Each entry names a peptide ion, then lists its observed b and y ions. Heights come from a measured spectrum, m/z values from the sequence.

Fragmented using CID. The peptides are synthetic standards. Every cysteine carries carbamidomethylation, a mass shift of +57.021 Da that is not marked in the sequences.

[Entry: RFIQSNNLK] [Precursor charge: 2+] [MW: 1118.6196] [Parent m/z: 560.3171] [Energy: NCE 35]
Product m/z | Abundance | annotation
:--- | :--- | :---
260.197 | 11 | y2
273.163 | 2 | b4^2
288.161 | 1 | y5^2
304.177 | 6 | b2
352.190 | 1 | y6^2
374.240 | 9 | y3
408.732 | 2 | y7^2
417.261 | 35 | b3
430.722 | 43 | b7^2
487.264 | 27 | b8^2
488.283 | 7 | y4
545.319 | 59 | b4
575.315 | 12 | y5
632.352 | 14 | b5
703.373 | 10 | y6
746.394 | 33 | b6
816.457 | 6 | y7
860.437 | 100 | b7
963.526 | 13 | y8
973.521 | 100 | b8

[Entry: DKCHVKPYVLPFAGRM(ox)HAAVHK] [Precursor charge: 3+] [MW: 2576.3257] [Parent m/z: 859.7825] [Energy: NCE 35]
Product m/z | Abundance | annotation
:--- | :--- | :---
244.129 | 1 | b2
271.113 | 1 | b4^2
284.172 | 14 | y2
331.690 | 2 | y6^2
383.240 | 10 | y3
404.160 | 19 | b3
405.208 | 2 | y7^2
433.221 | 1 | b7^2
454.277 | 11 | y4
483.259 | 2 | y8^2
525.314 | 20 | y5
541.219 | 20 | b4
547.288 | 4 | y10^2
564.287 | 11 | b9^2
620.822 | 14 | y11^2
620.829 | 14 | b10^2
640.287 | 100 | b5
662.373 | 17 | y6
669.348 | 18 | y12^2
669.355 | 18 | b11^2
725.890 | 32 | y13^2
768.382 | 40 | b6
775.425 | 17 | y14^2
806.919 | 29 | b14^2
809.409 | 18 | y7
865.435 | 7 | b7
884.969 | 6 | b15^2
965.510 | 6 | y8
1019.064 | 51 | y18^2
1022.531 | 15 | y9
1027.017 | 17 | b17^2
1062.535 | 28 | b18^2
1093.568 | 7 | y10
1098.054 | 40 | b19^2
1127.567 | 10 | b9
1167.609 | 13 | y20^2
1216.117 | 28 | b21^2
1240.637 | 14 | y11
1240.651 | 14 | b10
1337.690 | 12 | y12
1337.703 | 12 | b11
1484.772 | 1 | b12
1555.809 | 5 | b13

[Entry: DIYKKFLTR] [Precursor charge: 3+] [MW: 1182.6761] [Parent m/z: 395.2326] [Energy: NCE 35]
Product m/z | Abundance | annotation
:--- | :--- | :---
175.119 | 2 | y1
195.129 | 1 | y3^2
229.118 | 5 | b2
260.642 | 1 | b4^2
268.663 | 5 | y4^2
276.167 | 6 | y2
324.689 | 1 | b5^2
332.711 | 2 | y5^2
389.251 | 11 | y3
396.758 | 1 | y6^2
398.224 | 1 | b6^2
454.766 | 1 | b7^2
478.290 | 100 | y7^2
505.289 | 1 | b8^2
520.277 | 1 | b4
534.832 | 1 | y8^2
536.319 | 7 | y4
648.372 | 2 | b5
664.414 | 7 | y5
792.509 | 1 | y6
795.440 | 1 | b6
908.524 | 1 | b7
955.572 | 1 | y7